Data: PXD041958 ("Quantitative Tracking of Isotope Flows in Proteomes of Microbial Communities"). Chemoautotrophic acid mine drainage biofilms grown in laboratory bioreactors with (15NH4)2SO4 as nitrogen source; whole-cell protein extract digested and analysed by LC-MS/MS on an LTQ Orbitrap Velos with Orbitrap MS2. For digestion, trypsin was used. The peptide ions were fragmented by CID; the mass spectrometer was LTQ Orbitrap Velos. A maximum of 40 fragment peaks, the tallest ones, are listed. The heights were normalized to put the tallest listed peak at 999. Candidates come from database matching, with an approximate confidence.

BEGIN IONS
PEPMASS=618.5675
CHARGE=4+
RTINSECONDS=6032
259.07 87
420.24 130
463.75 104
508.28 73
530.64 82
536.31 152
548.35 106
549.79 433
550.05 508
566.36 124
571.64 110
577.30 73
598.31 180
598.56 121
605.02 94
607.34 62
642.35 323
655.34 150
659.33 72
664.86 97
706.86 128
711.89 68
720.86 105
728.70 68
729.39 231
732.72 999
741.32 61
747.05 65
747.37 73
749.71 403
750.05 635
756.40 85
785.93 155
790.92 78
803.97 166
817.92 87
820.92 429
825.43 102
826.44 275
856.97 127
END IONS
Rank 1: QM(ox)PGSLEAALQ(deam)ALEKDHDFLLK
Confidence in the match: 85%
Mods: oxidation on M2 and deamidation on Q11 | Formula: C109H175N27O36S | Calculated mass: 2470.2414 Da | Intensity explained: 39% | Bonds covered: 6 of 21 | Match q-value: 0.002 | Measured neutral mass: 2470.241 Da | Residues whose order the peaks leave open: Q1-M2, P3-E7, A12-E14, K15-K22
Peak assignments: 508.28: y(8)^2 | 664.86: y(11)^2 | 729.39: y(12)^2 | 785.93: y(13)^2 | 856.97: y(15)^2 | 571.64: y(15)^3 | 732.72: y(20)^3 | 549.79: y(20)^4 | 259.07: b(2)-17 | 741.32: b(7)-18 | 550.05: y(20)^4 isotope